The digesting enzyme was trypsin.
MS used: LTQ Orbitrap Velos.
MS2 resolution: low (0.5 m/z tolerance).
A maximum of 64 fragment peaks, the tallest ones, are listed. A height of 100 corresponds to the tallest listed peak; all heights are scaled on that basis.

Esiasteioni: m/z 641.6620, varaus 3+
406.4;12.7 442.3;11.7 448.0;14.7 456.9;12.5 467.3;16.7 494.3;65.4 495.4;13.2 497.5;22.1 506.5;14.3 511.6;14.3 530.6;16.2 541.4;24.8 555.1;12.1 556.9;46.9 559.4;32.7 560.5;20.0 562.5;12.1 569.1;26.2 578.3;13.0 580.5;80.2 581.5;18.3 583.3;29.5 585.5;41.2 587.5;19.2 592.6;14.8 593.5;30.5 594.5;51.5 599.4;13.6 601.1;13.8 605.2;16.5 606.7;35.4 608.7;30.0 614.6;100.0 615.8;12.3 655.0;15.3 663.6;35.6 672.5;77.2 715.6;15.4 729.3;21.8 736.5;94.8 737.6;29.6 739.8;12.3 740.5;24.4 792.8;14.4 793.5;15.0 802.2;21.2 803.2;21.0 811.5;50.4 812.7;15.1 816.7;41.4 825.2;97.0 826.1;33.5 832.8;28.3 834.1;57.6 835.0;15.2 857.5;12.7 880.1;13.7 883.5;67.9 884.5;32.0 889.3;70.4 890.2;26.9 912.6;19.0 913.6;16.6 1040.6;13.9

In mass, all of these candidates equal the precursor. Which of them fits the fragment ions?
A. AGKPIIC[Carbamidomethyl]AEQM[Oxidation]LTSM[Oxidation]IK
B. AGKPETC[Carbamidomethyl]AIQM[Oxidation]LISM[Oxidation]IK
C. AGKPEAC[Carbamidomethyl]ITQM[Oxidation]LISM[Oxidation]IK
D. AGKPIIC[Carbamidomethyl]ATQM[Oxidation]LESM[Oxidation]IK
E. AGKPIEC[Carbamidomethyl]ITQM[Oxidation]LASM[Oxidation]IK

D - AGKPIIC[Carbamidomethyl]ATQM[Oxidation]LESM[Oxidation]IK. Matched b and y fragment ions: 15 for A, 6 for B, 6 for C, 22 for D and 8 for E.

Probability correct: 99%
Annotated peaks: 406.4 -> b8^2 | 442.3 -> y7^2 | 448.0 -> b9-H2O^2 | 456.9 -> b9^2 | 467.3 -> b5 | 494.3 -> y4 | 495.4 -> y4+i | 506.5 -> y8^2 | 556.9 -> y9^2 | 562.5 -> b6-H2O | 580.5 -> b6 | 581.5 -> b6+i | 592.6 -> y10^2 | 594.5 -> b11^2 | 672.5 -> y11^2 | 715.6 -> b13^2 | 736.5 -> y6 | 737.6 -> y6+i | 740.5 -> b7 | 793.5 -> b8-H2O | 811.5 -> b8 | 812.7 -> b8+i | 834.1 -> y14^2 | 880.1 -> b16-H2O^2 | 883.5 -> y7 | 884.5 -> y7+i | 889.3 -> b16^2 | 912.6 -> b9 | 1040.6 -> b10